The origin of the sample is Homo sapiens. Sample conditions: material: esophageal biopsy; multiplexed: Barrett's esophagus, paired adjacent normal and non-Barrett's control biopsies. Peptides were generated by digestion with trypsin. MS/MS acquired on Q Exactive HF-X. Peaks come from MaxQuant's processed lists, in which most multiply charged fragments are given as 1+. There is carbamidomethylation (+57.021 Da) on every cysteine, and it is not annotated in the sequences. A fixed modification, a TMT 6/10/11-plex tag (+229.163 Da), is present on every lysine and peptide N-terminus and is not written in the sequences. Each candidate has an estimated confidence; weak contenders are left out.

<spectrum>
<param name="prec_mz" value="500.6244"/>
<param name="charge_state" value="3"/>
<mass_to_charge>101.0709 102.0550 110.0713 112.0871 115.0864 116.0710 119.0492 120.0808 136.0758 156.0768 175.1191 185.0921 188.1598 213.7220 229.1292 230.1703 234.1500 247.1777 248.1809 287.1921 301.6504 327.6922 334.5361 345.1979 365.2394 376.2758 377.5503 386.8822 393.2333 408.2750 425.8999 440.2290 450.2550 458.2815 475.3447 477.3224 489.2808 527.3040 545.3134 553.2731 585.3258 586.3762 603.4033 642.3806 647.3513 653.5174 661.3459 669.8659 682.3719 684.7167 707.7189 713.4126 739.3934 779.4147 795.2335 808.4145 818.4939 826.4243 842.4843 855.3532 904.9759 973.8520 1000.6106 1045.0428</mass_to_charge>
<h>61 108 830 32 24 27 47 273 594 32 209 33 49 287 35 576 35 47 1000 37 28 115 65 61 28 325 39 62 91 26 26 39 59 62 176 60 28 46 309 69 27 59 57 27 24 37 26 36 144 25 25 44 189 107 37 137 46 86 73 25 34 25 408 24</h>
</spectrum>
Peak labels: 376.2758 y1 +K; 475.3447 y2 +V; 603.4033 y3 +Q; 818.4939 y6 +GSA; 345.1979 b1 +D; 458.2815 b2 +L; 545.3134 b3 +S; 682.3719 b4 +H; 739.3934 b5 +G; 826.4243 b6 +S; 586.3762 y3-NH3; 527.3040 b3-H2O; 808.4145 b6-H2O; 440.2290 b7-H2O++; 101.0709 Imm-Q; 110.0713 Imm-H; 230.1703 whole tag
Peptide call: DLSHGSAQVK (prob. 0.99)
Formula: C59[13C]8H112N16[15N]2O20; Theoretical neutral mass: 1498.8509 Da; Precursor mass error: +0.3 ppm; Backbone bonds with an ion: 9 of 9; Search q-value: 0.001; Neutral mass: 1498.851 Da; Termini: one end was not made by the enzyme